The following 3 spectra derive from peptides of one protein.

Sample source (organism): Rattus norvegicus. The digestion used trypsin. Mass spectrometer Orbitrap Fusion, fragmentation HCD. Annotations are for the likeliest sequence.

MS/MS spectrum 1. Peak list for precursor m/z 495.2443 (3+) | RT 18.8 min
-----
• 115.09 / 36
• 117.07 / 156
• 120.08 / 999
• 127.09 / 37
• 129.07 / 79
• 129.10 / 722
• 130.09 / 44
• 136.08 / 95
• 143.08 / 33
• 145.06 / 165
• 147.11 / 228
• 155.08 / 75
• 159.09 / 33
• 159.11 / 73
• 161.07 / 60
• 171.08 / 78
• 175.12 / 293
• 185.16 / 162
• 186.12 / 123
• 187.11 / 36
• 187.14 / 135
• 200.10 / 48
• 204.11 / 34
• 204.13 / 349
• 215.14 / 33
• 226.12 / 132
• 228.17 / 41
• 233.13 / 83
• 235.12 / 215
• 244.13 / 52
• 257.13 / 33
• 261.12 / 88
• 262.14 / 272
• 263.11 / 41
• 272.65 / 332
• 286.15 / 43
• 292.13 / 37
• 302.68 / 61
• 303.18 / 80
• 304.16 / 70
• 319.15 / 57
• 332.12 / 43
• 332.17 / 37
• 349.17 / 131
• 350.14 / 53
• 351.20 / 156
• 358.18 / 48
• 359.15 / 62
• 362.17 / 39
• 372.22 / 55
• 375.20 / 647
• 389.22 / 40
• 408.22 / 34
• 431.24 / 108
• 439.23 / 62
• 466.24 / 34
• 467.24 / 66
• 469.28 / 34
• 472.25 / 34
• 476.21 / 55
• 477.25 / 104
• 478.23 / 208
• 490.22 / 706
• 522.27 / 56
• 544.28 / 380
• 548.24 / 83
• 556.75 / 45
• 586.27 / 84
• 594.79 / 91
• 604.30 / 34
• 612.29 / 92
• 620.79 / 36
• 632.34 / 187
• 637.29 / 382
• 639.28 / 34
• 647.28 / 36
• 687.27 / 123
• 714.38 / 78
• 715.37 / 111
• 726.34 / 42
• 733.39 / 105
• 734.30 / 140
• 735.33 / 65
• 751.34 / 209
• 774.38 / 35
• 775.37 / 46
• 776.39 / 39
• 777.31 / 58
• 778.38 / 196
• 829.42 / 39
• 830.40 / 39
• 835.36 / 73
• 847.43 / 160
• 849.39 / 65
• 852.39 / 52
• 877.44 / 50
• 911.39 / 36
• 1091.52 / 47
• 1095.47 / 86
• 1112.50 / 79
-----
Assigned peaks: 175.12: y(1)+ +R, 304.16: y(2)+ +E, 375.20: y(3)+ +A, 490.22: y(4)+ +D, 637.29: y(5)+ +F, 319.15: y(5)++, 751.34: y(6)+ +N, 852.39: y(7)+ +T, 1112.50: y(9)+ +PY, 556.75: y(9)++, 620.79: y(10)++ +K, 145.06: b(2)+ +GS, 244.13: b(3)+ +V, 372.22: b(4)+ +K, 469.28: b(5)+ +P, 632.34: b(6)+ +Y, 733.39: b(7)+ +T, 847.43: b(8)+ +N, 286.15: y(2)-H2O+, 835.36: y(7)-NH3+, 1095.47: y(9)-NH3+, 548.24: y(9)-NH3++, 612.29: y(10)-NH3++, 226.12: b(3)-H2O+, 715.37: b(7)-H2O+, 829.42: b(8)-H2O+, 830.40: b(8)-NH3+, 1091.52: b(10)-H2O+, 117.07: a(2)+, 159.11: SV-CO internal, 187.11: SV internal, 228.17: VK internal, 233.13: PY-CO internal, 261.12: PY internal, 362.17: PYT internal, 389.22: KPY internal, 476.21: PYTN internal, 120.08: Imm-F, 136.08: Imm-Y
Top candidate: GSVKPYTNFDAER
Est. probability: 99%
Runners-up: none

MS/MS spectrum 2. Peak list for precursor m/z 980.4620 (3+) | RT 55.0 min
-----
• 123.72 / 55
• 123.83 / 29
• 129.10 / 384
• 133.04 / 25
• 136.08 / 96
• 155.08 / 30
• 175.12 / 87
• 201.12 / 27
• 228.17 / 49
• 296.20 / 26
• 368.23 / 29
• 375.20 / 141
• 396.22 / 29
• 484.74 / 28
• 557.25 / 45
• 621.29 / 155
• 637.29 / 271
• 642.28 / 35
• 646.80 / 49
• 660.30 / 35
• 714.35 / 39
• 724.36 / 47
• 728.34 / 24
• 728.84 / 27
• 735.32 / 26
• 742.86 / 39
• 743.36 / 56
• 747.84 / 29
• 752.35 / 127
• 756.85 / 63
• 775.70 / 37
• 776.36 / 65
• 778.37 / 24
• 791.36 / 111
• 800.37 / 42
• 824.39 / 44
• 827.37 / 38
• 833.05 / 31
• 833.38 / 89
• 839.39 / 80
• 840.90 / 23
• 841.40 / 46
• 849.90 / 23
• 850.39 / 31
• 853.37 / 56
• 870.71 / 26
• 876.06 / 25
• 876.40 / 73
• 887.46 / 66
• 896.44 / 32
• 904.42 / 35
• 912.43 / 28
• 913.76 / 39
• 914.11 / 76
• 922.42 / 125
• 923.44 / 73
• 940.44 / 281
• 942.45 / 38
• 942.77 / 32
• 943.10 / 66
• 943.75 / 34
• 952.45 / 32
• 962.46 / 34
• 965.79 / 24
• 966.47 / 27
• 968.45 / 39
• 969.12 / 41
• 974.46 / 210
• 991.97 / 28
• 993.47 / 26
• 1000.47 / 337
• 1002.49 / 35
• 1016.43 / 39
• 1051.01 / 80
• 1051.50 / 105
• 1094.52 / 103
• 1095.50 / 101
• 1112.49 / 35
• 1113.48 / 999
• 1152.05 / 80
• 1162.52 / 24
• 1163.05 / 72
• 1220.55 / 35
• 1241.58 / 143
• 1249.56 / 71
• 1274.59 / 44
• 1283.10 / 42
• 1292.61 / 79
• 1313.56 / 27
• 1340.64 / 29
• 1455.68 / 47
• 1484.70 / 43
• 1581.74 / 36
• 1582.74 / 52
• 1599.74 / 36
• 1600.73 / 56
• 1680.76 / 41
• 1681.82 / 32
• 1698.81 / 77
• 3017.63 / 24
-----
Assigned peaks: 175.12: y(1)+ +R, 375.20: y(3)+ +AE, 637.29: y(5)+ +FD, 853.37: y(7)+ +TN[Deamidated], 1016.43: y(8)+ +Y, 1113.48: y(9)+ +P, 557.25: y(9)++, 1241.58: y(10)+ +K, 621.29: y(10)++, 1340.64: y(11)+ +V, 714.35: y(12)++ +S, 1484.70: y(13)+ +G, 742.86: y(13)++, 824.39: y(14)++ +Y, 1000.47: y(18)++, 1163.05: y(21)++ +HST, 1220.55: y(22)++ +D, 876.06: y(24)+++ +EG, 913.76: y(25)+++ +L, 942.77: y(26)+++ +S, 201.12: b(2)+ +LS, 752.35: b(7)+, 839.39: b(8)+ +S, 940.44: b(9)+ +T, 1292.61: b(13)+, 646.80: b(13)++, 1455.68: b(14)+ +Y, 728.34: b(14)++, 756.85: b(15)++ +G, 1599.74: b(16)+ +S, 800.37: b(16)++, 1698.81: b(17)+ +V, 849.90: b(17)++, 1094.52: b(21)++, 1152.05: b(22)++ +N[Deamidated], 1283.10: b(24)++ +FD, 991.97: y(18)-NH3++, 296.20: b(3)-H2O+, 922.42: b(9)-H2O+, 1274.59: b(13)-H2O+, 747.84: b(15)-H2O++, 1581.74: b(16)-H2O+, 791.36: b(16)-H2O++, 840.90: b(17)-H2O++, 724.36: a(7)+, 974.46: precursor-H2O+++, 228.17: VK internal, 136.08: Imm-Y, 728.84: b(14)++ iso1, 743.36: y(13)++ iso1, 841.40: b(17)-H2O++ iso1, 876.40: y(24)+++ iso1, 943.10: y(26)+++ iso1, 1582.74: b(16)-H2O+ iso1, 1600.73: b(16)+ iso1
Top candidate: LSLEGDHSTPPSAYGSVKPYTN[Deamidated]FDAER
Est. probability: 98%
Runners-up: none

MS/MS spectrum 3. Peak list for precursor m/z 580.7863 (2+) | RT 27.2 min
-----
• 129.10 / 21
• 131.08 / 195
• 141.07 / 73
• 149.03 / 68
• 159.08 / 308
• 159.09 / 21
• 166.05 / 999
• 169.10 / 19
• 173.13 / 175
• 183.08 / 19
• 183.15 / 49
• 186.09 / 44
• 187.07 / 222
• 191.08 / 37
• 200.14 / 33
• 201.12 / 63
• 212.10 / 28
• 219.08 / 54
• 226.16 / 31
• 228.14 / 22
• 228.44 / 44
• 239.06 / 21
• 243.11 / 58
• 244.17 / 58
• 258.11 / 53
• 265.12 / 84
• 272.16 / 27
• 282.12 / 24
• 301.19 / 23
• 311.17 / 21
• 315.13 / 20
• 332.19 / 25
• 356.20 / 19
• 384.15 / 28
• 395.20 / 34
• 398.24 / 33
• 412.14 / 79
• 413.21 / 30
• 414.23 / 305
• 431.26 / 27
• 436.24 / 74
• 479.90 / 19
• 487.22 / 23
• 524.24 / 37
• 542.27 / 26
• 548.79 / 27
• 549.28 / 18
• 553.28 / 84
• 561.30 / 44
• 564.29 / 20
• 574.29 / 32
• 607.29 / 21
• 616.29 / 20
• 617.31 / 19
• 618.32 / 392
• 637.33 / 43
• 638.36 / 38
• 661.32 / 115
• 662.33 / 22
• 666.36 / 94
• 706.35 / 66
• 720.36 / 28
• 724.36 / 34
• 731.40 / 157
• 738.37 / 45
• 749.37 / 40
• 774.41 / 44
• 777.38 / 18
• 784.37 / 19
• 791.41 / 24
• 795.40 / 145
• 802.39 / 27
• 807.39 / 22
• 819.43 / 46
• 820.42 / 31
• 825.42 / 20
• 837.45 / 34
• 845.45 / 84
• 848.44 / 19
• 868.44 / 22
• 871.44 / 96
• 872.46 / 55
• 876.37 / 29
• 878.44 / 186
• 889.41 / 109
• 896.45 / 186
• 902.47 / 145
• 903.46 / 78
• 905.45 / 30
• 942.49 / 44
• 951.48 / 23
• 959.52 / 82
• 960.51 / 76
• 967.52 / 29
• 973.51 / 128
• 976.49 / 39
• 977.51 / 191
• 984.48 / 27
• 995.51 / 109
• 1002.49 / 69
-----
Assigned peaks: 166.05: y(1)+ +M[Oxidation], 265.12: y(2)+ +V, 802.39: y(7)+, 889.41: y(8)+ +S, 1002.49: y(9)+ +L, 159.08: b(2)+ +SA, 272.16: b(3)+ +L, 553.28: b(6)+ +SGH, 666.36: b(7)+ +L, 795.40: b(8)+ +E, 896.45: b(9)+ +T, 995.51: b(10)+ +V, 201.12: y(2)-CH4SO+, 738.37: y(7)-CH4SO+, 784.37: y(7)-H2O+, 984.48: y(9)-H2O+, 141.07: b(2)-H2O+, 777.38: b(8)-H2O+, 878.44: b(9)-H2O+, 977.51: b(10)-H2O+, 131.08: a(2)+, 244.17: a(3)+, 638.36: a(7)+, 967.52: a(10)+, 548.79: precursor-CH4SO++, 282.12: SGH internal, 395.20: LSGH internal
Top candidate: SALSGHLETVM[Oxidation]
Est. probability: 99%
Runners-up: none

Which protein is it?
Annexin A2 (Anxa2, Q07936).

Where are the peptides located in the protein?
LSLEGDHSTPPSAYGSVKPYTNFDAER (11-37), GSVKPYTNFDAER (25-37), SALSGHLETVM (89-99).

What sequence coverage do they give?
They cover 11% of the protein, 38 of its 339 residues.